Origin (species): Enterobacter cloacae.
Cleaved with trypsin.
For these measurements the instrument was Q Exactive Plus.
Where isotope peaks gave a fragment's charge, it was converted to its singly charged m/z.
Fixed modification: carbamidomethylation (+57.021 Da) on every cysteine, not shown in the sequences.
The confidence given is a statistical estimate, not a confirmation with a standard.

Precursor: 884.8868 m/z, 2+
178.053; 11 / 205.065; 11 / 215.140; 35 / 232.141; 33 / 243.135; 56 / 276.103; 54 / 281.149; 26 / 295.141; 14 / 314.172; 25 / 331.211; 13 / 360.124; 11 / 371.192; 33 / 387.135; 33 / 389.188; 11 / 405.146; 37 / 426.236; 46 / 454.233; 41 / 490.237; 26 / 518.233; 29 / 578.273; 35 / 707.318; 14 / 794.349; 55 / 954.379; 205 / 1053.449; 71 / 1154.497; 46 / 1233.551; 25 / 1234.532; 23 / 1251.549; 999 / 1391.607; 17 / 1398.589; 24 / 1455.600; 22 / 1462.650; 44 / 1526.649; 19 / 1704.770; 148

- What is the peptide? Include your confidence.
  #1 IEAGM(+15.99)PTVCSESCVGR: confident

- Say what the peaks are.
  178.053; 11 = none / 205.065; 11 = int GM(+15.99) / 215.140; 35 = a_2 / 232.141; 33 = y_2 / 243.135; 56 = b_2 / 276.103; 54 = int AGM(+15.99) / 281.149; 26 = none / 295.141; 14 = none / 314.172; 25 = b_3 / 331.211; 13 = y_3 / 360.124; 11 = none / 371.192; 33 = b_4 / 387.135; 33 = none / 389.188; 11 = none / 405.146; 37 = int EAGM(+15.99) / 426.236; 46 = none / 454.233; 41 = b_5-CH4SO / 490.237; 26 = a_5 / 518.233; 29 = b_5 / 578.273; 35 = y_5 / 707.318; 14 = y_6 / 794.349; 55 = y_7 / 954.379; 205 = y_8 / 1053.449; 71 = y_9 / 1154.497; 46 = y_10 / 1233.551; 25 = none / 1234.532; 23 = y_11-NH3 / 1251.549; 999 = y_11 / 1391.607; 17 = y_13-CH4SO / 1398.589; 24 = y_12 / 1455.600; 22 = y_13 / 1462.650; 44 = y_14-CH4SO / 1526.649; 19 = y_14 / 1704.770; 148 = none

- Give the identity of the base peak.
  m/z 1251.549, ion y_11, the last 11 residues (PTVCSESCVGR), charge 1+.

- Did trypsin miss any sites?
  None.

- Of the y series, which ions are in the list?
  y2, y3, y5, y6, y7, y8, y9, y10, y11, y12, y13 and y14.